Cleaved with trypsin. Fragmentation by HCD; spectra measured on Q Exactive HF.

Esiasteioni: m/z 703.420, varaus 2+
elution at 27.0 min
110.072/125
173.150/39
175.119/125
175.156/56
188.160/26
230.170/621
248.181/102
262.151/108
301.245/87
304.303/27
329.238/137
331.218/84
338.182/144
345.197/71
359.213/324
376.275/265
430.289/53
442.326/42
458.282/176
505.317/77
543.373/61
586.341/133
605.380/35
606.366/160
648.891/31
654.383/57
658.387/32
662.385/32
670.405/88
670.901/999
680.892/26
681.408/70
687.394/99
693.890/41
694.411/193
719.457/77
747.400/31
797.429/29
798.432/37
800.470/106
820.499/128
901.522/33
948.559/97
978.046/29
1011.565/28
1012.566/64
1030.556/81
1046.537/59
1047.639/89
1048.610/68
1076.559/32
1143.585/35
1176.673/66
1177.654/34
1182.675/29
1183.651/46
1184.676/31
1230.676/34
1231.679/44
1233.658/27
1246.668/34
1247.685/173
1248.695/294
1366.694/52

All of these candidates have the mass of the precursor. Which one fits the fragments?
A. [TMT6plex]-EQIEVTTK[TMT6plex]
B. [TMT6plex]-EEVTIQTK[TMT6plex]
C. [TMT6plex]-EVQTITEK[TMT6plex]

[TMT6plex]-EVQTITEK[TMT6plex], choice C. Matches among the b and y ions: 4 for A, 5 for B and 14 for C.

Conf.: 99%
Peak labels:
mz,ion
230.170,tag ion
331.218,a1
359.213,b1
376.275,y1
430.289,a2
458.282,b2
505.317,y2
586.341,b3
606.366,y3
687.394,b4
694.411,prec-H2O++
719.457,y4
800.470,b5
820.499,y5
901.522,b6
948.559,y6
1012.566,b7-H2O
1030.556,b7
1047.639,y7